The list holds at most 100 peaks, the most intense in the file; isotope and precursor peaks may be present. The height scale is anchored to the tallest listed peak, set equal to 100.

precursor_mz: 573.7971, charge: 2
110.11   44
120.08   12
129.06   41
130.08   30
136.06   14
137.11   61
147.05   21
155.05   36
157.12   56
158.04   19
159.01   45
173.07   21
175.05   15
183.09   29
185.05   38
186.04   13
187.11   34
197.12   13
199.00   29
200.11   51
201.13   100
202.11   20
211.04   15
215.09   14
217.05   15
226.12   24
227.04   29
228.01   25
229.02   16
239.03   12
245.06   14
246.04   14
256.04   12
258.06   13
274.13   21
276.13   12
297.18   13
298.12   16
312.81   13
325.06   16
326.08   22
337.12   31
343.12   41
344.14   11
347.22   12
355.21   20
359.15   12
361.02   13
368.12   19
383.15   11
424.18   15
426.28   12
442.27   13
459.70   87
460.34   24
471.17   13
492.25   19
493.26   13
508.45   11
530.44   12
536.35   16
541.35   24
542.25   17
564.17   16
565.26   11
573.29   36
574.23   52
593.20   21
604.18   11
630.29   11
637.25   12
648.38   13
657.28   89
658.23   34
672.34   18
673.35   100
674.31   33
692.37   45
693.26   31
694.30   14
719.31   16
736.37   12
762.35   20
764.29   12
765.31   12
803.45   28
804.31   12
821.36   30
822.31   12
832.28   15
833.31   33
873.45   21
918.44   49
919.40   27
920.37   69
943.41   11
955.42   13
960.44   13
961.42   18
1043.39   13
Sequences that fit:
- DIPEVTHEAK[+8.0142] 99%
Modifications: a heavy SILAC label on K10
Formula: C43[13C]6H79N11[15N]2O18
Calculated mass: 1145.5808 Da
Intensity explained: 26%
Backbone bonds with an ion: 8 of 9
Protein: Autophagy-related protein 13 (ATG13, O75143)
Organism: Homo sapiens
Observed mass: 1145.580 Da
Interpreted peaks: 110.11 is Imm-H; 137.11 is y1-H2O; 155.05 is y1; 201.13 is a2; 211.04 is b2-H2O; 226.12 is y2; 298.12 is a3; 326.08 is b3; 355.21 is y3; 459.70 is y8²⁺; 492.25 is y4; 593.20 is y5; 637.25 is b6-H2O; 692.37 is y6; 821.36 is y7; 822.31 is y7 iso1; 918.44 is y8; 919.40 is y8 iso1

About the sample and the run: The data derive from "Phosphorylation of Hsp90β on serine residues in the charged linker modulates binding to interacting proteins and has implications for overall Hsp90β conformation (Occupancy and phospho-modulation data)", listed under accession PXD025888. The sample derives from Homo sapiens. The mass spectrometer used for acquisition was Orbitrap Fusion. Fragment tolerance: 0.5 m/z.